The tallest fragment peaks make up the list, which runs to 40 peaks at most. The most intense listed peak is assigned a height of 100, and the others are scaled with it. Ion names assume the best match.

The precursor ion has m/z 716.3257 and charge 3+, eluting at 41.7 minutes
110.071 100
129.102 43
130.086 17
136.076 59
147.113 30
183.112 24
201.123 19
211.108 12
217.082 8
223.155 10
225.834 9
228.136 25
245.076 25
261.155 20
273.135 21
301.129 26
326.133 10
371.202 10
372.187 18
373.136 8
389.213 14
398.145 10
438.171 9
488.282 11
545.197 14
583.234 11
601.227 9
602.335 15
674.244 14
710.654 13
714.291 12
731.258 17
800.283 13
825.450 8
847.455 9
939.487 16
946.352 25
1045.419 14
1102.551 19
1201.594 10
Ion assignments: Imm-H = 110.071 | y1-H2O+ = 129.102 | y1-NH3+ = 130.086 | Imm-Y = 136.076 | y1+ = 147.113 | internal N(deam)E-CO = 217.082 | internal QV = 228.136 | internal N(deam)E = 245.076 | a2+ = 273.135 | b2+ = 301.129 | internal GSQV = 372.187 | b3-H2O+ = 398.145 | internal NDAH = 438.171 | b4+ = 545.197 | b5+ = 674.244 | precursor-NH3+++ = 710.654 | b6+ = 731.258 | b7-H2O+ = 800.283 | y7+ = 825.450 | y8+ = 939.487 | b8+ = 946.352 | b9+ = 1045.419 | y9+ = 1102.551
Suggested sequence: HYN(deam)EEGSQVYNDAHILEK
Chance of being right: 0.98
Runners-up: none found
Intensity explained: 72% | Backbone bonds with an ion: 9 of 17 | Source protein: Protein polybromo-1 (PBRM1, Q86U86) | Position in protein: 599-616 | Organism: Homo sapiens

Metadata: The material is from Homo sapiens. Structural study of the recombinant 13-subunit human PBAF chromatin remodeling complex bound to an in vitro acetylated nucleosome in the ADP-BeF3 state. Cross-linking mass spectrometry of the PBAF-nucleosome complex supported cryo-EM model building; the three runs are repeat injections of one cross-linked sample. Recorded for this sample: strain: Expi293F; material: purified recombinant PBAF complex bound to acetylated nucleosome; treatment: DSS cross-linking with ADP-BeF3. Enzyme used for proteolysis: trypsin. Setup: Q Exactive, HCD.